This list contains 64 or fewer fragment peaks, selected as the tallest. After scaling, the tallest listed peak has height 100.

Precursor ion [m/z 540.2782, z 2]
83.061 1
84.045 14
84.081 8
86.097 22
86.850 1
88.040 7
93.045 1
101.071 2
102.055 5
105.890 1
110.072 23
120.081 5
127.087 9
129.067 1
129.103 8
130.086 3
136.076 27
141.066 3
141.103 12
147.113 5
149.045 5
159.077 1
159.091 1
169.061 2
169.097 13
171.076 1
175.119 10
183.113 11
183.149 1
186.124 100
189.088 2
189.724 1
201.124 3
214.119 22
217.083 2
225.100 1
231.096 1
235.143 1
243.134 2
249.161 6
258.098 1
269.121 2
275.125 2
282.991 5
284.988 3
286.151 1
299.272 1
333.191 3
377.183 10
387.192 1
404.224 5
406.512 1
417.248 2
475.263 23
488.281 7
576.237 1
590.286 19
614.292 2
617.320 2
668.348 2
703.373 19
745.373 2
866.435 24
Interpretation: NVYLNATER
Chance of being right: 95%
Alternative assignments: n/a
Mods: none
Formula: C46H74N14O16
Monoisotopic mass: 1078.5407 Da
Precursor error: +1.0 ppm
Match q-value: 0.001
Organism: Helicobacter pylori
Neutral mass: 1078.542 Da
Residues whose order the peaks leave open: N1-V2, N5-E8
Peak identities: 186.12 [a2], 136.08 [imm(Y)], 866.44 [y7], 86.10 [imm(L/I)], 214.12 [b2], 590.29 [y5], 703.37 [y6], 84.05 [imm(E-H2O)], 377.18 [b3], 175.12 [y1], 102.06 [imm(E)], 286.15 [y2-H2O], 231.10 [TE internal]

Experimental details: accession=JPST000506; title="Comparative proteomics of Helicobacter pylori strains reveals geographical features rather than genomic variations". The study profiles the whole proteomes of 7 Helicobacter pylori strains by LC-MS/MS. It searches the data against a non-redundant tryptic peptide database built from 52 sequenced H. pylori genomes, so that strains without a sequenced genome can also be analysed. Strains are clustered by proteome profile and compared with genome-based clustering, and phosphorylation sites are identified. Sample details: organism: Helicobacter pylori. Peptides were produced with trypsin as the protease.